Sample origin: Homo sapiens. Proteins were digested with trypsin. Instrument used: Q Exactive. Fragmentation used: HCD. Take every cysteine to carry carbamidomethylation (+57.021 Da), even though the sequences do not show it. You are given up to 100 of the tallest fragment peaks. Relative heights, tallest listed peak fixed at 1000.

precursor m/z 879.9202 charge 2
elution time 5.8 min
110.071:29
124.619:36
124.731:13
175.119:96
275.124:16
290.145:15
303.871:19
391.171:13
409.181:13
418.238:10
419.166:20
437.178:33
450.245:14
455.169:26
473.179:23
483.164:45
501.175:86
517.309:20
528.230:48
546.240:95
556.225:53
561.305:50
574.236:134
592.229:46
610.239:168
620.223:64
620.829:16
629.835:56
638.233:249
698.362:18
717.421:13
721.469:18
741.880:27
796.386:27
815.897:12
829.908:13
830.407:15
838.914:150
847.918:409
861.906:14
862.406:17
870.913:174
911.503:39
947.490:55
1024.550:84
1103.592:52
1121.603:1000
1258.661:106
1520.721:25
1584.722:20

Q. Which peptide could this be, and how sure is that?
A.
1. EM(+15.99)SHHPP(+15.99)GHTVVKDR [high]

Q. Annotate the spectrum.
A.
175.119 y_1
290.145 y_2
418.238 y_3
517.309 y_4
717.421 y_6
911.503 y_8
1024.550 y_9
1121.603 y_10
561.305 y_10^2
1258.661 y_11
629.835 y_11^2
698.362 y_12^2
741.880 y_13^2
501.175 b_4
638.233 b_5
1584.722 b_14
1103.592 y_10-H2O
620.829 y_11-H2O^2
437.178 b_4-CH4SO
483.164 b_4-H2O
574.236 b_5-CH4SO
620.223 b_5-H2O
1520.721 b_14-CH4SO
473.179 a_4
610.239 a_5
847.918 precursor-CH4SO^2
870.913 precursor-H2O^2
275.124 internal-HH
409.181 internal-P(+15.99)GHT
110.071 imm(H)

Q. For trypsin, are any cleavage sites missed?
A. Yes: after K13 (1 in all).

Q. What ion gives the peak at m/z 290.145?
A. The ion y_2 gives the peak at m/z 290.145; it corresponds to the last 2 residues (DR), charge 1+.

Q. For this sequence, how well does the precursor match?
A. The calculated value is m/z 879.9207, and the resulting error is -0.5 ppm.